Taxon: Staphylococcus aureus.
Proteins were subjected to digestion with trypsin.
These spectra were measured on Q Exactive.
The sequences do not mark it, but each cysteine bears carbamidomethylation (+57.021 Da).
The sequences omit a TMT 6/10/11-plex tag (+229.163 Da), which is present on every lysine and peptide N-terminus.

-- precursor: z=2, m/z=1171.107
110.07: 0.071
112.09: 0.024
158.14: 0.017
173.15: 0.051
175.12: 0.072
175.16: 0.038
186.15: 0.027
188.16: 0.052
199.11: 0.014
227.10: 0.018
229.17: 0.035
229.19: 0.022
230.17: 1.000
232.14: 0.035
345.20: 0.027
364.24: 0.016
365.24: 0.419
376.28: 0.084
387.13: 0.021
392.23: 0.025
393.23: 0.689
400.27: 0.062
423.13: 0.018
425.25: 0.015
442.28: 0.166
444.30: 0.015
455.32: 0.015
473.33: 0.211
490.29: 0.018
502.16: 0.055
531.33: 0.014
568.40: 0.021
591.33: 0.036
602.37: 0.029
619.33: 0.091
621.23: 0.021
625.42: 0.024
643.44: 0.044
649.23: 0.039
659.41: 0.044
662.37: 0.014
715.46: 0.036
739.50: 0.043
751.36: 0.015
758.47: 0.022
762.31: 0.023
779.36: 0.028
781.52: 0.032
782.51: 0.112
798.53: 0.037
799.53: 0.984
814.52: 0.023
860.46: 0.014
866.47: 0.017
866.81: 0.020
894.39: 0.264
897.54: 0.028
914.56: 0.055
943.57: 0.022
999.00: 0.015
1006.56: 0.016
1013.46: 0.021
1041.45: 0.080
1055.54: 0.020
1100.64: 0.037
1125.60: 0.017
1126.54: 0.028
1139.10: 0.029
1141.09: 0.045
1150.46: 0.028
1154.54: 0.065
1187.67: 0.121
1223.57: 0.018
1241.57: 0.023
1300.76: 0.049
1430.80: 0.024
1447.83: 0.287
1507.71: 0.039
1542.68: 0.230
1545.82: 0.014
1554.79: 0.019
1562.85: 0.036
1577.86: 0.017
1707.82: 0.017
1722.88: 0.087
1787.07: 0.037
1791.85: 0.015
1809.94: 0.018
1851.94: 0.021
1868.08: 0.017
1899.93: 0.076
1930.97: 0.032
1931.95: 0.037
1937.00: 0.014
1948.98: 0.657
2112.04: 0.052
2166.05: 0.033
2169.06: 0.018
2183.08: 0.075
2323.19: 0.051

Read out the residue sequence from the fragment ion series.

Precursor m/z = 1171.107, charge = 2+, neutral mass = 2340.199 Da.

y series read C-terminus first; origin at water plus a proton (19.018):
y1 175.12: +156.10 = R
y2 232.14: +57.02 = G
y4 442.28: +210.14 = a mass that would fit L/I + P
y5 799.53: +357.25 = K(+229.16)
y6 914.56: +115.03 = D
y7 1100.64: +186.08 = W
y8 1187.67: +87.03 = S
y9 1300.76: +113.09 = L/I
y10 1447.83: +147.07 = F
y11 1562.85: +115.02 = D
y12 1722.88: +160.03 = C(+57.02)
y13 1851.94: +129.06 = E
y14 1948.98: +97.04 = P
Last y -> MH+ (whole peptide): 392.23 = Y with the terminal +229.16

b series read N-terminus first; origin at a proton (1.007):
b1 393.23: +392.22 = Y with the terminal +229.16
b2 490.29: +97.06 = P
b3 619.33: +129.04 = E
b4 779.36: +160.03 = C(+57.02)
b5 894.39: +115.03 = D
b6 1041.45: +147.06 = F
b7 1154.54: +113.09 = L/I
b8 1241.57: +87.03 = S
b10 1542.68: +301.11 = a mass that would fit D + W
b11 1899.93: +357.25 = K(+229.16)

Sequence with mass gaps: YPECDFLSWDK(210.14 Da)GR. Read L as L or I.

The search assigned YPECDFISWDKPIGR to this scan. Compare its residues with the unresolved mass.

PI accounts for the 210.14 gap (calc. 210.137).
Its calculated mass is 2340.198 Da, and the precursor gives 2340.199.

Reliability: firm
Fragment matches: 112.09 = imm. R-17, 175.12 = y1, 199.11 = int(PE-28), 227.10 = int(PE), 230.17 = tag ion, 232.14 = y2, 365.24 = a1, 387.13 = int(PEC), 393.23 = b1, 423.13 = int(CDF), 425.25 = y4-17, 442.28 = y4, 455.32 = int(KP), 490.29 = b2, 502.16 = int(PECD), 568.40 = int(KPI), 591.33 = a3, 619.33 = b3, 625.42 = int(KPIG), 649.23 = int(PECDF), 751.36 = a4, 762.31 = int(PECDFI), 779.36 = b4, 782.51 = y5-17, 799.53 = y5, 894.39 = b5, 897.54 = y6-17, 914.56 = y6, 999.00 = b12^2, 1013.46 = a6, 1041.45 = b6, 1055.54 = b13^2, 1100.64 = y7, 1126.54 = a7, 1154.54 = b7, 1187.67 = y8, 1223.57 = b8-18, 1241.57 = b8, 1300.76 = y9, 1430.80 = y10-17, 1447.83 = y10, 1542.68 = b10, 1545.82 = y11-17, 1562.85 = y11, 1722.88 = y12, 1851.94 = y13, 1899.93 = b11, 1930.97 = y14-18, 1931.95 = y14-17, 1948.98 = y14